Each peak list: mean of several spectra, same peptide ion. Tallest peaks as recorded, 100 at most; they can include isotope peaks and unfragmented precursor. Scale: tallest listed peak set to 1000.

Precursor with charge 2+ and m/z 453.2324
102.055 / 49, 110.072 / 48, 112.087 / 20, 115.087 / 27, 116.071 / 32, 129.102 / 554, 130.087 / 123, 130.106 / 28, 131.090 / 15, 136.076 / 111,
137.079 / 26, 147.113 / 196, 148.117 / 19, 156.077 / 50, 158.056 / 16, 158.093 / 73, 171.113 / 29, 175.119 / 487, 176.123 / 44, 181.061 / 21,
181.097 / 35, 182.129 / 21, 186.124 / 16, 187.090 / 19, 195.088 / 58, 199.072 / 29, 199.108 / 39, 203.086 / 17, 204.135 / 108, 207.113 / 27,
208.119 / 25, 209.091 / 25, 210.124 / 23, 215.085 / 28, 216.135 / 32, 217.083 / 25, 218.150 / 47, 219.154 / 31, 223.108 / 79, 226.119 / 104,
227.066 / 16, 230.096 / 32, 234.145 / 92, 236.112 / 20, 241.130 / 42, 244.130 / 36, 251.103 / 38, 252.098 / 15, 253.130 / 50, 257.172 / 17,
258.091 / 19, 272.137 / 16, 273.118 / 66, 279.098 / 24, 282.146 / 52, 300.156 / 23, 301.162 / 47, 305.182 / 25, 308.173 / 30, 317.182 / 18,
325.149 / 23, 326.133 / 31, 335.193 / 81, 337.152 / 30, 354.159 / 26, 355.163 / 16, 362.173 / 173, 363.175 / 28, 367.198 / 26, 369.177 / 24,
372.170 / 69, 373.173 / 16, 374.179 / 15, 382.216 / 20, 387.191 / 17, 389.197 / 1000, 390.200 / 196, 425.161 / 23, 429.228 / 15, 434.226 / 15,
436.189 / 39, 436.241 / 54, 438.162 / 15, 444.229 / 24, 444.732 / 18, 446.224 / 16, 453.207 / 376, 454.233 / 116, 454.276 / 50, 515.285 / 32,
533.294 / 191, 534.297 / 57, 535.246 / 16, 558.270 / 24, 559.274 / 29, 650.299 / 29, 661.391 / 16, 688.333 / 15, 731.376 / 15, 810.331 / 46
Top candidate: EDKPTTSK, probability 99%
Mods: none; Calculated mass: 904.4502 Da; Matched intensity: 25%
Labelled peaks: 102.055 a1, 129.102 y1-H2O, 130.087 y1-NH3, 130.106 y1-H2O 13C, 131.090 y1-NH3 13C, 147.113 y1, 148.117 y1 13C, 216.135 y2-H2O, 217.083 a2, 227.066 b2-H2O, 234.145 y2, 317.182 y3-H2O, 335.193 y3, 436.241 y4, 444.229 precursor-H2O 2+, 444.732 precursor-H2O 2+ 13C, 515.285 y5-H2O, 533.294 y5, 534.297 y5 13C, 661.391 y6

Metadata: The sample derives from Escherichia coli. MS2 fragmentation method: HCD.